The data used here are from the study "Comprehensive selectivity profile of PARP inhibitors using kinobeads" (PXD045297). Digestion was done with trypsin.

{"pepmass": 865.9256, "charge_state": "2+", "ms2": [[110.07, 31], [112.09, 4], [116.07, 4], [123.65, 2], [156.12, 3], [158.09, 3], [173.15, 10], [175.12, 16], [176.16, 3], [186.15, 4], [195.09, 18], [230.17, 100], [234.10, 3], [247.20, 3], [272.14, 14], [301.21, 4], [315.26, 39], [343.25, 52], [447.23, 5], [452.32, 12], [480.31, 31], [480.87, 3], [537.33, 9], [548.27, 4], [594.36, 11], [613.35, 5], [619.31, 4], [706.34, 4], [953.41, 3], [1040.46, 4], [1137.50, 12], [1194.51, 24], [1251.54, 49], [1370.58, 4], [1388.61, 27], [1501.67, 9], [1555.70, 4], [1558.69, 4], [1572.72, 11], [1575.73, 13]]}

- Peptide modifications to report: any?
  Yes. The peptide carries the following: a TMT 6/10/11-plex tag on the N-terminus and carbamidomethylation on C8.

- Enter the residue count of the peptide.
  The peptide has 15 residues.

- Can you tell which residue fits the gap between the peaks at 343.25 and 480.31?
  The step is 137.06; histidine (H) has residue mass 137.06 and matches it.

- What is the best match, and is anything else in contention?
  [TMT6plex]-LHGGPSSC[Carbamidomethyl]SATGTNR, 0.99

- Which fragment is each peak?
  175.12 y1 +R, 447.23 y4 +GTN, 548.27 y5 +T, 619.31 y6 +A, 706.34 y7 +S, 953.41 y9 +SC[Carbamidomethyl], 1040.46 y10 +S, 1137.50 y11 +P, 1194.51 y12 +G, 1251.54 y13 +G, 1388.61 y14 +H, 343.25 b1 +[TMT6plex]-L, 480.31 b2 +H, 537.33 b3 +G, 594.36 b4 +G, 158.09 y1-17, 272.14 y2-17, 1370.58 y14-18, 315.26 a1, 452.32 a2, 195.09 int. HG, 110.07 imm. H, 112.09 imm. R-17, 230.17 cleaved tag

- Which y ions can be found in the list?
  y1, y4, y5, y6, y7, y9, y10, y11, y12, y13 and y14.

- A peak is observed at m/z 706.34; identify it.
  At m/z 706.34 the ion is y7, which denotes the last 7 residues (SATGTNR), charge 1+.